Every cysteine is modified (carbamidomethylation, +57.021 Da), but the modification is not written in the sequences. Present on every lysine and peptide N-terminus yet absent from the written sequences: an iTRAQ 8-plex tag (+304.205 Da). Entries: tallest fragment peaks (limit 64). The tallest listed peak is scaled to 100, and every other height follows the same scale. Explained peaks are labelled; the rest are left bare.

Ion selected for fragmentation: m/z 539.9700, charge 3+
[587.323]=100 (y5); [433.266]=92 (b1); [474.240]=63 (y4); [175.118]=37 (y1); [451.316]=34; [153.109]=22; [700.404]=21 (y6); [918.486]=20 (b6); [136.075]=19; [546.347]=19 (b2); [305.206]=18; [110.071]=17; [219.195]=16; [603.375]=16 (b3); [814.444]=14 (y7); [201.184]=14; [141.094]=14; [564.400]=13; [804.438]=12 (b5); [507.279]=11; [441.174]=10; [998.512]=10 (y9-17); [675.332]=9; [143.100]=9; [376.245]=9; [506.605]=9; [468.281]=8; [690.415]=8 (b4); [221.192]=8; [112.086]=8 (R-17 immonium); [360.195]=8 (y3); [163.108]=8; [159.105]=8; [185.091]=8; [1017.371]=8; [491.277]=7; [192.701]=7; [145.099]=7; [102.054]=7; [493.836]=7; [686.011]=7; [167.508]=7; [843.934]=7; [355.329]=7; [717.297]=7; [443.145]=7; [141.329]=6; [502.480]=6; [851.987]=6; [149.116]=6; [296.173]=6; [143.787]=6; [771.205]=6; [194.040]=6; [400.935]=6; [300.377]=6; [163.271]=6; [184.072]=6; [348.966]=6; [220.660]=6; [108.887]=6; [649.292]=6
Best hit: QLGSNNLLNNAR
Confidence: almost certain, 99%
Cleavages seen: 10 of 11; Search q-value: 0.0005; Protein: Small ribosomal subunit protein uS5c (rps5, A0T0J5); Residues: 143-154; Precursor neutral mass: 1616.888 Da; Order not shown by the fragments: N10-A11

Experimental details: The sample derives from Phaeodactylum tricornutum. Sample details: material: cells. The enzyme used for digestion was trypsin. Instrument for these spectra: LTQ Orbitrap Velos.